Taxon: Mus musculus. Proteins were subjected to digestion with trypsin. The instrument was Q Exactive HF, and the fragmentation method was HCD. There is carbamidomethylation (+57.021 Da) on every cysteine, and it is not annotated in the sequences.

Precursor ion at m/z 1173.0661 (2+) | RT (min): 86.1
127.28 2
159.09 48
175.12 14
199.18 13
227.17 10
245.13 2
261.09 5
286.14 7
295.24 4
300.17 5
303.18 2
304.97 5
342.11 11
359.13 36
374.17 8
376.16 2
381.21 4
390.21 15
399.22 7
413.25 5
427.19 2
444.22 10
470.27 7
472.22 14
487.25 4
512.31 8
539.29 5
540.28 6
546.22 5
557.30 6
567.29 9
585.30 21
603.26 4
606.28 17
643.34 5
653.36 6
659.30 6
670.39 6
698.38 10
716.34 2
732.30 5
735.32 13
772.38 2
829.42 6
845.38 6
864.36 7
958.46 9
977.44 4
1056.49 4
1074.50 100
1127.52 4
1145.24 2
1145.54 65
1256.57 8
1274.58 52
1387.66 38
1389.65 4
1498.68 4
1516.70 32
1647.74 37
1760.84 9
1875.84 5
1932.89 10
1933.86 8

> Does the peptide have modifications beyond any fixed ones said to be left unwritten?
No, nothing to report.

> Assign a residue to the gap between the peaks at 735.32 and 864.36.
Gap: 129.04 | Match: glutamate (E) | Residue mass: 129.04

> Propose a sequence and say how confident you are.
{"LLWGDIMELEAPLEESESQR": "almost certain, 99%"}

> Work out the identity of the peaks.
175.12 y1 +R
303.18 y2 +Q
390.21 y3 +S
606.28 y5 +SE
735.32 y6 +E
864.36 y7 +E
1074.50 y9 +PL
1145.54 y10 +A
1274.58 y11 +E
1387.66 y12 +L
1516.70 y13 +E
1647.74 y14 +M
1760.84 y15 +I
1875.84 y16 +D
1932.89 y17 +G
227.17 b2 +LL
413.25 b3 +W
470.27 b4 +G
585.30 b5 +D
698.38 b6 +I
829.42 b7 +M
958.46 b8 +E
1056.49 y9-H2O
1127.52 y10-H2O
1256.57 y11-H2O
1498.68 y13-H2O
567.29 b5-H2O
199.18 a2
557.30 a5
670.39 a6
245.13 IM internal
261.09 ME internal
286.14 GDI internal
300.17 LW internal
359.13 WGD internal
374.17 IME internal
472.22 LWGD internal
487.25 IMEL internal
159.09 immonium W

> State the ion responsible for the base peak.
The signal at m/z 1074.50 is annotated y9: the last 9 residues (PLEESESQR), charge 1+.

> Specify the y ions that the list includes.
y1, y2, y3, y5, y6, y7, y9, y10, y11, y12, y13, y14, y15, y16 and y17.